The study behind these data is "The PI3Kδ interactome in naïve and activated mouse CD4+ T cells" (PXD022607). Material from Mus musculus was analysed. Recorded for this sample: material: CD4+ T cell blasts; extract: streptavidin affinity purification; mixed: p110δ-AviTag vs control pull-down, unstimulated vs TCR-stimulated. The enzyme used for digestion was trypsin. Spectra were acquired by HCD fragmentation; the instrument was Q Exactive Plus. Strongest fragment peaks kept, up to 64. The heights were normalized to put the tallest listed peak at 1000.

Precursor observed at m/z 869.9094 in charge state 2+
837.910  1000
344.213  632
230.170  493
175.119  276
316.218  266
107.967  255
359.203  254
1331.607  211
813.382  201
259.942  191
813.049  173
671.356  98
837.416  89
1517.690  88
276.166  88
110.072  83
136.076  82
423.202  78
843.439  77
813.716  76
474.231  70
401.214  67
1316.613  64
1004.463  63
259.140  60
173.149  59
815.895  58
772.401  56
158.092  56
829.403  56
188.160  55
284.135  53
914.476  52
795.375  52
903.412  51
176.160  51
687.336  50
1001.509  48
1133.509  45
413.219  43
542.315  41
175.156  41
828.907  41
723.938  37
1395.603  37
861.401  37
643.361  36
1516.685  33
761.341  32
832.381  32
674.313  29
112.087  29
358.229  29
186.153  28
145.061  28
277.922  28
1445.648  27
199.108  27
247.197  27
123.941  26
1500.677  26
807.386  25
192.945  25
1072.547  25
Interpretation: [+229.1629]-NPTETAASAEDM[+15.9949]TR
How sure: 99%
Formula: C66[13C]4H116N19[15N]O29S
Calculated monoisotopic mass: 1737.8042 Da
Error: +0.0 ppm
Matched intensity: 66%
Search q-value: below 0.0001
Neutral mass: 1737.804 Da
Residues whose order the peaks leave open: P2-T3, E10-D11
Annotated peaks:
837.910  1000 <precursor-CH4SO++>
344.213  632 <b1+>
230.170  493 <tag ion>
175.119  276 <y1+>
316.218  266 <a1+>
107.967  255 <unknown>
359.203  254 <y3-CH4SO+>
1331.607  211 <y13-CH4SO+>
813.382  201 <unknown>
259.942  191 <unknown>
813.049  173 <unknown>
671.356  98 <b4+>
837.416  89 <unknown>
1517.690  88 <unknown>
276.166  88 <y2+>
110.072  83 <unknown>
136.076  82 <unknown>
423.202  78 <y3+>
843.439  77 <b6+>
813.716  76 <unknown>
474.231  70 <y4-CH4SO+>
401.214  67 <unknown>
1316.613  64 <b11+>
1004.463  63 <y10-CH4SO+>
259.140  60 <y2-NH3+>
173.149  59 <unknown>
815.895  58 <unknown>
772.401  56 <b5+>
158.092  56 <y1-NH3+>
829.403  56 <unknown>
188.160  55 <unknown>
284.135  53 <unknown>
914.476  52 <b7+>
795.375  52 <unknown>
903.412  51 <y9-CH4SO+>
176.160  51 <unknown>
687.336  50 <unknown>
1001.509  48 <b8+>
1133.509  45 <y11-CH4SO+>
413.219  43 <unknown>
542.315  41 <b3+>
175.156  41 <unknown>
828.907  41 <unknown>
723.938  37 <unknown>
1395.603  37 <y13+>
861.401  37 <precursor-NH3++>
643.361  36 <a4+>
1516.685  33 <unknown>
761.341  32 <y7-CH4SO+>
832.381  32 <y8-CH4SO+>
674.313  29 <y6-CH4SO+>
112.087  29 <imm R-NH3>
358.229  29 <unknown>
186.153  28 <unknown>
145.061  28 <unknown>
277.922  28 <unknown>
1445.648  27 <b12-H2O+>
199.108  27 <unknown>
247.197  27 <unknown>
123.941  26 <unknown>
1500.677  26 <unknown>
807.386  25 <unknown>
192.945  25 <unknown>
1072.547  25 <b9+>